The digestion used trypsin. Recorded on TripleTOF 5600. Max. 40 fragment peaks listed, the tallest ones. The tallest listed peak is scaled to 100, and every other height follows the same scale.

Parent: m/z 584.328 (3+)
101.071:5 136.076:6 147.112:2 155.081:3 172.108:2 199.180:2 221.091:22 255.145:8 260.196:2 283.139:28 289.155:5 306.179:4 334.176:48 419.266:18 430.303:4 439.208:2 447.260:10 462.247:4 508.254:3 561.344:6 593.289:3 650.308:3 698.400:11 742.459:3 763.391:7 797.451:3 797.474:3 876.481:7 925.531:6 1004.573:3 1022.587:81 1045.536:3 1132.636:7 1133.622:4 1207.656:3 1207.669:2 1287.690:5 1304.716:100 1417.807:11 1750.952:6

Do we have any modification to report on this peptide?
The answer is no.

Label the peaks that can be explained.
[(1304.716, "y13"), (1022.587, "y10"), (334.176, "b3"), (283.139, "int(PGQ)"), (221.091, "b2"), (419.266, "a4"), (1417.807, "y14"), (698.400, "y6"), (447.260, "b4"), (925.531, "y9"), (136.076, "immonium Y"), (561.344, "y5"), (101.071, "immonium Q"), (1287.690, "y13-17"), (306.179, "a3"), (1133.622, "y11-17"), (462.247, "int(PGAVH)"), (430.303, "y4"), (797.474, "y7"), (593.289, "int(PGAVHM)"), (155.081, "int(PG)"), (508.254, "int(PGQPGA)"), (1207.656, "y12"), (260.196, "y2"), (147.112, "y1")]

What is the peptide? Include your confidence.
YGLIPGQPGAVHMGLLK (prob. 0.99)

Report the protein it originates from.
GLI pathoproteinsis- 1 like 2 (GLIPR1L2_3, A0A922IKW8), residues 11 to 27.

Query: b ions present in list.
b2, b3 and b4.